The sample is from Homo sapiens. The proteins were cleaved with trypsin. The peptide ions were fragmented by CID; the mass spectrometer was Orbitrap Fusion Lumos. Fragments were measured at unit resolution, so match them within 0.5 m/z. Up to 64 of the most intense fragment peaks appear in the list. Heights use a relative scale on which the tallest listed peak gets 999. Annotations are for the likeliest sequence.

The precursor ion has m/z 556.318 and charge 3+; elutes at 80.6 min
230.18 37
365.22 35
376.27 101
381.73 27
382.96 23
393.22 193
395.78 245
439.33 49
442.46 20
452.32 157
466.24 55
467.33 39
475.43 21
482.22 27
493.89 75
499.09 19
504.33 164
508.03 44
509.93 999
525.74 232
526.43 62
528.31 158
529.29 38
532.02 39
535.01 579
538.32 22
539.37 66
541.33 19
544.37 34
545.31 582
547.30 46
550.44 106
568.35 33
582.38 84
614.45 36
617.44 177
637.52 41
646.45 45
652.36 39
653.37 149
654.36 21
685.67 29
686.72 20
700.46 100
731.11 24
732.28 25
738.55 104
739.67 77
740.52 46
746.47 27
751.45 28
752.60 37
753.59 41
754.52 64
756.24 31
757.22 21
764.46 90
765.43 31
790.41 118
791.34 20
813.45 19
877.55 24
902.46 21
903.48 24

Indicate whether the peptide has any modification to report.
Yes, the peptide carries a TMT 6/10/11-plex tag on the N-terminus, oxidation on M6 and a TMT 6/10/11-plex tag on K9.

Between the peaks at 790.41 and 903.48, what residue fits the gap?
They sit 113.07 apart, and that matches leucine or isoleucine (L/I) (residue mass 113.08).

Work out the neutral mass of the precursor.
1665.932 Da, i.e. (m/z − 1.00728) × 3.

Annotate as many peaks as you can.
365.22: a1, 376.27: y1, 393.22: b1, 395.78: b4^2, 439.33: y5^2, 452.32: b5^2, 504.33: y2, 525.74: b6^2, 550.44: precursor-H2O^3, 582.38: b7^2, 617.44: y3, 646.45: b8^2, 653.37: b3, 654.36: b3 M+1, 764.46: y4, 765.43: y4 M+1, 790.41: b4, 791.34: b4 M+1, 877.55: y5, 903.48: b5

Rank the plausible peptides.
(tmt)-YPYHLM(ox)LQK(tmt) (near certain, 99%)

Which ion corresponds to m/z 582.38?
The peak at m/z 582.38 is assigned to b7^2, which represents the first 7 residues (YPYHLML), charge 2+.

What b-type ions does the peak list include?
b1, b3, b4, b5, b6, b7 and b8.

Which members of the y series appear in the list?
y1, y2, y3, y4 and y5.

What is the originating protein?
E3 ubiquitin-protein ligase HUWE1 (HUWE1, Q7Z6Z7), residues 1148 to 1156.